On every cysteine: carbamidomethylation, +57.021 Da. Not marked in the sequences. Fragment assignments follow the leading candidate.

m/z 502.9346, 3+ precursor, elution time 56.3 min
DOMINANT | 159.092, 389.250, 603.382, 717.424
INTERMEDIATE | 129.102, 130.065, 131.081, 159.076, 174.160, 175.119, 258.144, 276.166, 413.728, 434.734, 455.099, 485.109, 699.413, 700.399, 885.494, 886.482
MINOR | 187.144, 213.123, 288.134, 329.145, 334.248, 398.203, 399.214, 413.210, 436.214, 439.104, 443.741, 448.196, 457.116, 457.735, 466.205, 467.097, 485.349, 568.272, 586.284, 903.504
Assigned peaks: 175.119 = y(1) +R, 276.166 = y(2) +T, 389.250 = y(3) +I, 603.382 = y(5) +TI, 717.424 = y(6) +N, 903.504 = y(7) +W, 159.076 = b(2) +TG, 258.144 = b(3) +V, 699.413 = y(6)-H2O, 700.399 = y(6)-NH3, 885.494 = y(7)-H2O, 886.482 = y(7)-NH3, 443.741 = y(7)-NH3²⁺, 398.203 = b(5)-H2O, 586.284 = b(7)-H2O, 131.081 = a(2), 288.134 = int. TW, 159.092 = immonium W
Peptide: TGVSASTWNTIITR
Conf.: very strong, 99%
Error: -1.2 ppm
Share of listed intensity explained: 61%
Bond coverage: 8 of 13
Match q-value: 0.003

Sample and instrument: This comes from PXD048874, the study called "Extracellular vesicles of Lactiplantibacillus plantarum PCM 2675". Conditions of this sample: organism: Lactiplantibacillus plantarum; strain: PCM 2675; material: extracellular vesicles; medium: MRS agar. The proteins had been digested by trypsin. Instrument for these spectra: Q Exactive HF.